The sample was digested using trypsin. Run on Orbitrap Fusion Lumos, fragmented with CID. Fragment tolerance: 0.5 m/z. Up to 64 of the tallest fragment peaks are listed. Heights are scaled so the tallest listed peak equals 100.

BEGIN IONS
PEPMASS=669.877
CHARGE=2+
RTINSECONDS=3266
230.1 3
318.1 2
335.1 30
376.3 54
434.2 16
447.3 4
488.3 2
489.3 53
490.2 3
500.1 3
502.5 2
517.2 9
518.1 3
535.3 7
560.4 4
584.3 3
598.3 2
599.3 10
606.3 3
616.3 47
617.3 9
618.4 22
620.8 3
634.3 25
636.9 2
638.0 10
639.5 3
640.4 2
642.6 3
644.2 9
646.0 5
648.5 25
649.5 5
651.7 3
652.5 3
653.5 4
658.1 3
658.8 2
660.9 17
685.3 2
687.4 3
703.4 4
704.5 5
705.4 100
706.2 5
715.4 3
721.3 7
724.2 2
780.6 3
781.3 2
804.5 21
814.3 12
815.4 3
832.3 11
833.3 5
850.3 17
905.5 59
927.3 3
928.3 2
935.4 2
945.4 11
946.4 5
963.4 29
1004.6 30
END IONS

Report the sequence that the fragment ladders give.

The precursor at m/z 669.877, charge 2+, has a neutral mass of 1337.739 Da.

y series, C-terminal residue first, counted from water plus a proton (19.018):
y1 376.3: +357.3 = K(+229.16)
y2 489.3: +113.0 = L/I
y3 618.4: +129.1 = E
y4 705.4: +87.0 = S
y5 804.5: +99.1 = V
y6 905.5: +101.0 = T
y7 1004.6: +99.1 = V
The whole peptide (MH+) lies 334.1 above the last y ion, matching an unread stretch

b ladder, read from the N-terminal end, beginning with a proton (1.007):
b 335.1: +334.1 = an unread stretch
b 434.2: +99.1 = V
b 535.3: +101.1 = T
b 634.3: +99.0 = V
b 721.3: +87.0 = S
b 850.3: +129.0 = E
b 963.4: +113.1 = L/I
End of the b ladder to MH+ - H2O: 357.3 = K(+229.16)

Result: [334.1 Da]VTVSELK[TMT6plex], incomplete where a mass is shown. I and L are not distinguished.

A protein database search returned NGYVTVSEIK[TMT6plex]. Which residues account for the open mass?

- NGY: calculated 334.128, observed 334.1
Peptide mass: 1337.739 Da (calculated).

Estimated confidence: 0.99
Explained peaks: 376.3 y1, 489.3 y2, 618.4 y3, 705.4 y4, 804.5 y5, 905.5 y6, 1004.6 y7, 584.3 y8++, 335.1 b3, 434.2 b4, 535.3 b5, 634.3 b6, 721.3 b7, 850.3 b8, 963.4 b9, 687.4 y4-H2O, 318.1 b3-NH3, 517.2 b5-H2O, 616.3 b6-H2O, 703.4 b7-H2O, 832.3 b8-H2O, 945.4 b9-H2O, 606.3 a6, 660.9 prec-H2O++, 490.2 y2 iso1